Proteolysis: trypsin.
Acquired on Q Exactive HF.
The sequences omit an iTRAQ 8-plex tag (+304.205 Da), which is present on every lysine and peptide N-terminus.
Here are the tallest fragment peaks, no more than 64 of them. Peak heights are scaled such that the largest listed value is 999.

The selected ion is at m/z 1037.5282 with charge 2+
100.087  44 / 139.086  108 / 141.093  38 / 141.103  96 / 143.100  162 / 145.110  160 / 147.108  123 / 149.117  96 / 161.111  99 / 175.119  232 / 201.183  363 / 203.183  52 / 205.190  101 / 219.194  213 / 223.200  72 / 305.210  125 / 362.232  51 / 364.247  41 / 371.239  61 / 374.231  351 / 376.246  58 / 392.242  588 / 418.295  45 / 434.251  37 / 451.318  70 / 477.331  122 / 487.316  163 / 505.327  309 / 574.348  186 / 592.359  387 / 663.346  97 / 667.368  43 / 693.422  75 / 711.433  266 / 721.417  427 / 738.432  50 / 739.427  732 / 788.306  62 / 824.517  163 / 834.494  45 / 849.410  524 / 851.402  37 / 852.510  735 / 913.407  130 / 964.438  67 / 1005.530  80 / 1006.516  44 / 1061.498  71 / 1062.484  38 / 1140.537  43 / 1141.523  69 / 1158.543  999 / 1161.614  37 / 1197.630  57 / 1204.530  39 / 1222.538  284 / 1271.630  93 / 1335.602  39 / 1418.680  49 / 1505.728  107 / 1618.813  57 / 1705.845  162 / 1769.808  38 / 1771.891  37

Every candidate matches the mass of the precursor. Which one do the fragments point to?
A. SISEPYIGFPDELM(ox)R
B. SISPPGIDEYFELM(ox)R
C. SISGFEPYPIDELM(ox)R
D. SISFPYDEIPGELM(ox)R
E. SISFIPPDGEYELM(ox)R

E.

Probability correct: 99%
Identified fragments:
| m/z | ion |
|---|---|
| 175.12 | y1 |
| 913.41 | y7 |
| 1222.54 | y10 |
| 392.24 | b1 |
| 505.33 | b2 |
| 592.36 | b3 |
| 739.43 | b4 |
| 852.51 | b5 |
| 371.24 | y3-CH4SO |
| 663.35 | y5-CH4SO |
| 849.41 | y7-CH4SO |
| 964.44 | y8-CH4SO |
| 1158.54 | y10-CH4SO |
| 1204.53 | y10-H2O |
| 1271.63 | y11-CH4SO |
| 1505.73 | y13-CH4SO |
| 1618.81 | y14-CH4SO |
| 487.32 | b2-H2O |
| 574.35 | b3-H2O |
| 721.42 | b4-H2O |
| 834.49 | b5-H2O |
| 364.25 | a1 |
| 477.33 | a2 |
| 711.43 | a4 |
| 824.52 | a5 |
| 1005.53 | prec-CH4SO²⁺ |
| 305.21 | tag ion |